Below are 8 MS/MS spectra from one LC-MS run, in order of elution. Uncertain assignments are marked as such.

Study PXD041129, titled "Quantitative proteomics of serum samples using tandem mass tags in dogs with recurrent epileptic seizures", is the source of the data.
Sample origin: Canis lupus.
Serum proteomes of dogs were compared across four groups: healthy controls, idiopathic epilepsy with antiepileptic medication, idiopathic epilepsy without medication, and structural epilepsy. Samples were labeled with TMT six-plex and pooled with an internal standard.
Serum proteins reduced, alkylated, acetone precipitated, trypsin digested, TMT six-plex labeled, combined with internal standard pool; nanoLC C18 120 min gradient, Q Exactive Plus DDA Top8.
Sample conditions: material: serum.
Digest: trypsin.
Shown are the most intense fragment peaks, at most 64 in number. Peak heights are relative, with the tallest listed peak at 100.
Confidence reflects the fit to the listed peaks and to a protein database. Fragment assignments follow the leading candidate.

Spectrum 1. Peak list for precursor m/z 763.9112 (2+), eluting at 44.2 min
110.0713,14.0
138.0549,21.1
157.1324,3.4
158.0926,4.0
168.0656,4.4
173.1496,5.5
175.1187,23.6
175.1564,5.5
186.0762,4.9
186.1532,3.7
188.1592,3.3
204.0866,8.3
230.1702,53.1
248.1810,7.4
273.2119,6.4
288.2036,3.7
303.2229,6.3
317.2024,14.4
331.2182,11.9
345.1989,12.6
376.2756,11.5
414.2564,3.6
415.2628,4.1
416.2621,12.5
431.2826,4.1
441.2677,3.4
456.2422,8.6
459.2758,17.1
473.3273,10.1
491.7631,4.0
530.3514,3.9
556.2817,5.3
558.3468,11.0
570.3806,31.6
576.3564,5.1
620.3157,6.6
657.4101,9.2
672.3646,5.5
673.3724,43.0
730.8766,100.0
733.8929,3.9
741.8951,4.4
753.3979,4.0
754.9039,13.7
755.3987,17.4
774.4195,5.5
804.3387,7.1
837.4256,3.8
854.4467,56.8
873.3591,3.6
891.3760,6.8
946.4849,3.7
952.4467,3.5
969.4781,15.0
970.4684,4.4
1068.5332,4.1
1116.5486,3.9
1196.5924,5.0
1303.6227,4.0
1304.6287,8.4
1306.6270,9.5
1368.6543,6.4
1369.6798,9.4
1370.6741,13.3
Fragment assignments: 175.12 y1; 288.20 y2; 416.26 y3; 753.40 y6; 854.45 y7; 969.48 y8; 1068.53 y9; 1196.59 y10; 331.22 b1; 459.28 b2; 558.35 b3; 673.37 b4; 774.42 b5; 456.24 b6^2; 491.76 b7^2; 556.28 b8^2; 620.32 b9^2; 158.09 y1-NH3; 837.43 y7-NH3; 952.45 y8-NH3; 441.27 b2-H2O; 303.22 a1; 431.28 a2; 530.35 a3; 754.90 precursor-H2O^2; 755.40 precursor-NH3^2; 110.07 imm(H); 230.17 cleaved tag
Proposed sequence: [TMT6plex]-TQVN[Deamidated]THAEQLR (confidence 0.99)
Modified residues: a TMT 6/10/11-plex tag on the N-terminus and deamidation on N4
Molecular formula: C61[13C]4H108N19[15N]O22
Cleavages seen: 10 of 10

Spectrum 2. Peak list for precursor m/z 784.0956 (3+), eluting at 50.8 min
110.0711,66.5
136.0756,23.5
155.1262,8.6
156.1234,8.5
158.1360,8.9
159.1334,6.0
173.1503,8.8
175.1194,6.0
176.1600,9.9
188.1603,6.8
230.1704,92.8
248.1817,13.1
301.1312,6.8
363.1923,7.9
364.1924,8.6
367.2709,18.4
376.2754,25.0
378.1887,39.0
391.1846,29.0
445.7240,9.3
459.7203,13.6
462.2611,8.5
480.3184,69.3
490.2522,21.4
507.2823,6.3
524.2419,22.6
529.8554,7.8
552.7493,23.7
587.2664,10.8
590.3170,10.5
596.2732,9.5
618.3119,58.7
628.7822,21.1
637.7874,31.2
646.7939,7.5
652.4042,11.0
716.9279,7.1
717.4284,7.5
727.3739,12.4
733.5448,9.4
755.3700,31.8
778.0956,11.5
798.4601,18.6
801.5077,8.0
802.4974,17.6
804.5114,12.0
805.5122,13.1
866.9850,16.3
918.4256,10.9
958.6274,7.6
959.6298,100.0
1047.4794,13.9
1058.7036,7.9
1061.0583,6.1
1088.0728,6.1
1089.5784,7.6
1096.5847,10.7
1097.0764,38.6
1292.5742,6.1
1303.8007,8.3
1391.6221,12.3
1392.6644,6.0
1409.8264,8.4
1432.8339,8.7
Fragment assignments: 376.28 y1; 367.27 y2^2; 959.63 y4; 480.32 y4^2; 1058.70 y5; 529.86 y5^2; 1303.80 y8; 652.40 y8^2; 1432.83 y9; 716.93 y9^2; 798.46 y10^2; 866.99 y11^2; 618.31 b3; 755.37 b4; 378.19 b4^2; 918.43 b5; 459.72 b5^2; 1047.48 b6; 524.24 b6^2; 552.75 b7^2; 596.27 b8^2; 1292.57 b9; 646.79 b9^2; 587.27 b8-H2O^2; 637.79 b9-H2O^2; 590.32 a3; 727.37 a4; 778.10 precursor-H2O^3; 301.13 int(HY); 110.07 imm(H); 136.08 imm(Y); 230.17 cleaved tag; 717.43 y9^2 M+1
Proposed sequence: [TMT6plex]-C[Carbamidomethyl]VQ[Deamidated]HYEGSTVPEK[TMT6plex]K[TMT6plex] (confidence 0.50)

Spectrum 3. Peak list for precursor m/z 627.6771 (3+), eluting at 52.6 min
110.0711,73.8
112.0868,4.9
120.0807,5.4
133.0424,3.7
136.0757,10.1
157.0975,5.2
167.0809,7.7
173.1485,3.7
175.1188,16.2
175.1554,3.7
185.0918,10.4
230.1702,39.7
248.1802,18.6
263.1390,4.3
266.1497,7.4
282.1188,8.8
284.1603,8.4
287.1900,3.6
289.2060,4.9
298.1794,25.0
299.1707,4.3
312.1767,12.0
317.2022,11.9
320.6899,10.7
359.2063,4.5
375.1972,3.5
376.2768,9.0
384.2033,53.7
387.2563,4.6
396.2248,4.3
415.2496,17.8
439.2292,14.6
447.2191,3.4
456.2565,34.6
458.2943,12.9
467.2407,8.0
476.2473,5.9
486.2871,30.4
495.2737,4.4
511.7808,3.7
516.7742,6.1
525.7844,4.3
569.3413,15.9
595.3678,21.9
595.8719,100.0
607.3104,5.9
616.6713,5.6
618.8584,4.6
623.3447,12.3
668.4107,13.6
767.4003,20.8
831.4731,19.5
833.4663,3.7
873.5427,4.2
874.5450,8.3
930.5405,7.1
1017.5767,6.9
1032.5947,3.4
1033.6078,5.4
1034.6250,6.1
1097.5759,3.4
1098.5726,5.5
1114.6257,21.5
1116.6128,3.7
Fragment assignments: nothing assigned
Proposed sequence: no reliable match

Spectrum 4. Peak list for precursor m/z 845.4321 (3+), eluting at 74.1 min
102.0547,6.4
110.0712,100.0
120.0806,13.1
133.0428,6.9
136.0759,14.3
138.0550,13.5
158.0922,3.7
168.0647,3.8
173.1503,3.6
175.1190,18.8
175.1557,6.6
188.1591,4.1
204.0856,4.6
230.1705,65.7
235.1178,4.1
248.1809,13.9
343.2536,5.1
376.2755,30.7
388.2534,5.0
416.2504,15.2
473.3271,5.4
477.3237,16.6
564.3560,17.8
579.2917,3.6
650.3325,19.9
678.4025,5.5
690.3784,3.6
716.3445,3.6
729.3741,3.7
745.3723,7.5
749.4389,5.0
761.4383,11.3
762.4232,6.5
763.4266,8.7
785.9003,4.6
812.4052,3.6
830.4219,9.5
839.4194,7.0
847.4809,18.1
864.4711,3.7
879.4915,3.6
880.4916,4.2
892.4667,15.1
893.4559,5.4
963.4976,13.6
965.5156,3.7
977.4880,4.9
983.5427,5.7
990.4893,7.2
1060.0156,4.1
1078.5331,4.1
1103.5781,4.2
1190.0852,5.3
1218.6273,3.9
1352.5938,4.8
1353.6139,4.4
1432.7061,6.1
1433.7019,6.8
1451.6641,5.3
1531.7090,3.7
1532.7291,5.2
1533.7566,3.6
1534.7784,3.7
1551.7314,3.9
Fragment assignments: 376.28 y1; 477.32 y2; 678.40 y4; 749.44 y5; 983.54 y7; 1060.02 y17^2; 416.25 b1; 729.37 b4; 830.42 b5; 977.49 b6; 1078.53 b7; 1353.61 b9; 1551.73 b11; 812.41 b5-H2O; 388.25 a1; 839.42 precursor-H2O^3; 102.05 imm(E); 110.07 imm(H); 120.08 imm(F); 133.04 imm(C(cam)); 230.17 cleaved tag
Proposed sequence: [TMT6plex]-WPSETFTC[Carbamidomethyl]N[Deamidated]VVHPASNTK[TMT6plex] (confidence 0.85)
Modified residues: a TMT 6/10/11-plex tag on the N-terminus, carbamidomethylation on C8, deamidation on N9 and a TMT 6/10/11-plex tag on K18
Molecular formula: C107[13C]8H174N26[15N]2O34S
Cleavages seen: 11 of 17

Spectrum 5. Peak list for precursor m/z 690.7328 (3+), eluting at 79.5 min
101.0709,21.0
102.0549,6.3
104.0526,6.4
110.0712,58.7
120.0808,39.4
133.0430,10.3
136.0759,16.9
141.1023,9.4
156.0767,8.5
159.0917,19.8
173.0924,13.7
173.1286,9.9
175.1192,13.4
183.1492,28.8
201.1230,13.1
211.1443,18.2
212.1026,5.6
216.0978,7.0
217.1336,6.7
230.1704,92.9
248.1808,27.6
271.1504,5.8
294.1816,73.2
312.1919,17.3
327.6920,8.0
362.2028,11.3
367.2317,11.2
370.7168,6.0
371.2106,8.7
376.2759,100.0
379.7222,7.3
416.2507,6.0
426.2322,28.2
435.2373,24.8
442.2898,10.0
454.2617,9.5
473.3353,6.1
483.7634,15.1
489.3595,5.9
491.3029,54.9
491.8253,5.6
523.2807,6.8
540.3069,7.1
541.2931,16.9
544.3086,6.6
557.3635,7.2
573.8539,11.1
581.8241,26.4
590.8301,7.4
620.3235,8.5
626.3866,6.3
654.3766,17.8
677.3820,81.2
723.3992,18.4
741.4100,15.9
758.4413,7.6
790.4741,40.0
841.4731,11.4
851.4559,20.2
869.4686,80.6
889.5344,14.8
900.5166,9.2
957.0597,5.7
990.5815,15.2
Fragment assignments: 376.28 y1; 491.30 y2; 677.38 y3; 790.47 y4; 889.53 y5; 990.58 y6; 367.23 b1; 454.26 b2; 541.29 b3; 271.15 b3^2; 654.38 b4; 327.69 b4^2; 741.41 b5; 371.21 b5^2; 869.47 b6; 435.24 b6^2; 483.76 b7^2; 540.31 b8^2; 590.83 b9^2; 523.28 b3-H2O; 723.40 b5-H2O; 362.20 b5-H2O^2; 851.46 b6-H2O; 426.23 b6-H2O^2; 581.82 b9-H2O^2; 626.39 a4; 841.47 a6; 173.13 int(SL-CO); 183.15 int(PL-CO); 201.12 int(SL); 211.14 int(PL); 216.10 int(SQ); 294.18 int(PLT-H2O); 312.19 int(PLT); 101.07 imm(Q); 110.07 imm(H); 159.09 imm(W); 230.17 cleaved tag
Proposed sequence: [TMT6plex]-HSSLSQPLTVLWDK[TMT6plex] selected as M+1 (confidence 0.99)
Modified residues: a TMT 6/10/11-plex tag on the N-terminus and a TMT 6/10/11-plex tag on K14
Molecular formula: C89[13C]8H155N21[15N]2O26
Cleavages seen: 13 of 13

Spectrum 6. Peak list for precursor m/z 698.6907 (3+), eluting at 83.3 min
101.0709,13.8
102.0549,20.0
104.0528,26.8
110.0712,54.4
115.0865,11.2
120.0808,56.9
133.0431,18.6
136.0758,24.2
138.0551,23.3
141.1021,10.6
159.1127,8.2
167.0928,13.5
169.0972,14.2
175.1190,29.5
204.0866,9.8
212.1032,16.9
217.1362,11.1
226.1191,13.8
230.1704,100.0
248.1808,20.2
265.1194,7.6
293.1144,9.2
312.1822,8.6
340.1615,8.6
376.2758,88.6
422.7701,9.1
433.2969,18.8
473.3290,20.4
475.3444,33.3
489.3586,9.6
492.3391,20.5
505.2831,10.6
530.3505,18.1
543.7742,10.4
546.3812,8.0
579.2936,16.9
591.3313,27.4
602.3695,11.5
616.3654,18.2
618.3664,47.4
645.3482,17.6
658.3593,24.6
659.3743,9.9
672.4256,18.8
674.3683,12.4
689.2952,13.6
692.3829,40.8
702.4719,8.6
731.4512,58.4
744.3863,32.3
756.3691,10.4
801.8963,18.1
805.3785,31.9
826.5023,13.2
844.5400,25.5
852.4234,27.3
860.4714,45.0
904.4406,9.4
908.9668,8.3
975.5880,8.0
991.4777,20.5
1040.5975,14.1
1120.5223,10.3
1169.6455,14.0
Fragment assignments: 175.12 y1; 645.35 y5; 805.38 y6; 904.44 y7; 991.48 y8; 1120.52 y9; 591.33 b3; 692.38 b4; 860.47 b6; 674.37 b4-H2O; 102.05 imm(E); 110.07 imm(H); 120.08 imm(F); 133.04 imm(C(cam)); 136.08 imm(Y); 230.17 cleaved tag
Proposed sequence: [TMT6plex]-FVDTPALESVC[Carbamidomethyl]GYLHR selected as M+1 (confidence 0.90)
Modified residues: a TMT 6/10/11-plex tag on the N-terminus and carbamidomethylation on C11
Molecular formula: C91[13C]4H146N23[15N]O27S
Cleavages seen: 9 of 15

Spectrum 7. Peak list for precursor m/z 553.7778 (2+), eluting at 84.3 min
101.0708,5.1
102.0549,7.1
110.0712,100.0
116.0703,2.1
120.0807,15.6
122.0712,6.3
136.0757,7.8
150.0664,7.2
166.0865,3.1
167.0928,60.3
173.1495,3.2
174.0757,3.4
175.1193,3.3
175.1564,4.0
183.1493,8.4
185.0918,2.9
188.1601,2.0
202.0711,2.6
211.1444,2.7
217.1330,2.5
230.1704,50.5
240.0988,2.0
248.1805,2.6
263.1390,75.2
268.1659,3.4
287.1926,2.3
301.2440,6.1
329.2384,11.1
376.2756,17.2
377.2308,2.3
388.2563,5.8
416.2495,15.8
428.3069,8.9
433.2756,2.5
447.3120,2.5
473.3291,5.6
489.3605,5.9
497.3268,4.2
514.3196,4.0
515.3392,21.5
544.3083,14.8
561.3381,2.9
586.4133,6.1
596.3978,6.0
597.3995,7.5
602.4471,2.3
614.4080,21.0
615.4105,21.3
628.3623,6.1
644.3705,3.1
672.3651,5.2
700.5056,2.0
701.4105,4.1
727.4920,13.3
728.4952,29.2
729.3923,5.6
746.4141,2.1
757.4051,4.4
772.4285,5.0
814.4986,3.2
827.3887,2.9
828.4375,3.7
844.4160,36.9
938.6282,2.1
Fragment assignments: 166.09 y1; 263.14 y2; 416.25 b1; 544.31 b2; 672.37 b3; 729.39 b4; 844.42 b5; 827.39 b5-NH3; 388.26 a1; 644.37 a3; 101.07 imm(Q); 120.08 imm(F); 230.17 cleaved tag
Proposed sequence: [TMT6plex]-WQQGDPF (confidence 0.98)
Modified residues: a TMT 6/10/11-plex tag on the N-terminus
Molecular formula: C49[13C]4H72N11[15N]O14
Cleavages seen: 6 of 6
Specificity: one end was not made by the enzyme

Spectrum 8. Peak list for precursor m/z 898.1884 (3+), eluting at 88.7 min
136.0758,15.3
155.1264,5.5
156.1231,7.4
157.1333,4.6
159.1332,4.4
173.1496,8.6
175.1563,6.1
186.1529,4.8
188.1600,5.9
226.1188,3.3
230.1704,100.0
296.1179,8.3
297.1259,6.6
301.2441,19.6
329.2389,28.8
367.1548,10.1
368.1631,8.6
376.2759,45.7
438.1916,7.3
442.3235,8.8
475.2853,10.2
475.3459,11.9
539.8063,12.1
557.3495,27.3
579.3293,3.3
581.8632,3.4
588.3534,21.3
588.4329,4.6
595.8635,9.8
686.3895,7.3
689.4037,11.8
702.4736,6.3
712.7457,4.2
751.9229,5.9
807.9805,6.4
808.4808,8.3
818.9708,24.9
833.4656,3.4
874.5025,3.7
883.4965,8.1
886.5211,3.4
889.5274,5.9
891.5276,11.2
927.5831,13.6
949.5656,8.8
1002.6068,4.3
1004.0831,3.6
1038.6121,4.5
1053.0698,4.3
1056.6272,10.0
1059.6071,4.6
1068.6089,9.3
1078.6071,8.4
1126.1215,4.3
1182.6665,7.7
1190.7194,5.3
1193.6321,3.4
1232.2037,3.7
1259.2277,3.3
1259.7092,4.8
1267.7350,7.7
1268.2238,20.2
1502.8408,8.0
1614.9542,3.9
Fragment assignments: 376.28 y1; 475.35 y2; 588.43 y3; 702.47 y4; 927.58 y6; 1078.61 y7; 539.81 y7^2; 1193.63 y8; 1502.84 y11; 751.92 y11^2; 1004.08 y13^2; 1068.61 y14^2; 712.75 y14^3; 1126.12 y15^2; 1182.67 y16^2; 329.24 b1; 442.32 b2; 557.35 b3; 686.39 b4; 833.47 b5; 1190.72 b6; 595.86 b6^2; 1614.95 b10; 807.98 b10^2; 883.50 b11^2; 1053.07 b14^2; 1059.61 y14-H2O^2; 301.24 a1; 226.12 int(PQ); 230.17 cleaved tag; 808.48 b10^2 M+1
Proposed sequence: [TMT6plex]-VLDEFK[TMT6plex]PLVDEPQNLVK[TMT6plex] with a sodium ion in place of a proton (+21.982 Da) (unlocalised) (confidence 0.90)